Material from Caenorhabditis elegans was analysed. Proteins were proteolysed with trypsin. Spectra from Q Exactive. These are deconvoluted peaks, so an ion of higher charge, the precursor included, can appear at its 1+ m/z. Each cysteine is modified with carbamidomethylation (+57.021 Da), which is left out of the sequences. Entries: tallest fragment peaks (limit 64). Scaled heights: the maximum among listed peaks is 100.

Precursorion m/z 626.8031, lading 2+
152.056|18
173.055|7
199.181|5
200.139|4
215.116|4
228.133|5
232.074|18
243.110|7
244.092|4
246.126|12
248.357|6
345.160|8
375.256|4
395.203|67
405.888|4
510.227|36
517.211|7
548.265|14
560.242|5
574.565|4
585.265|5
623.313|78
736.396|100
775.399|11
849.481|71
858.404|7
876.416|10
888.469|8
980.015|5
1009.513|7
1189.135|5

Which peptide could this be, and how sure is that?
{"GDACLILDYGR": "high, 99%"}

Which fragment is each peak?
ion	m/z
b2+	173.055
y2-NH3+	215.116
internal AC	232.074
b3+	244.092
internal ACL	345.160
y3+	395.203
y4+	510.227
b5+	517.211
y5+	623.313
y6+	736.396
y7+	849.481
b8+	858.404
y8+	1009.513

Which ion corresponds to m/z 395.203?
m/z 395.203 represents y3+, namely the last 3 residues (YGR), charge 1+.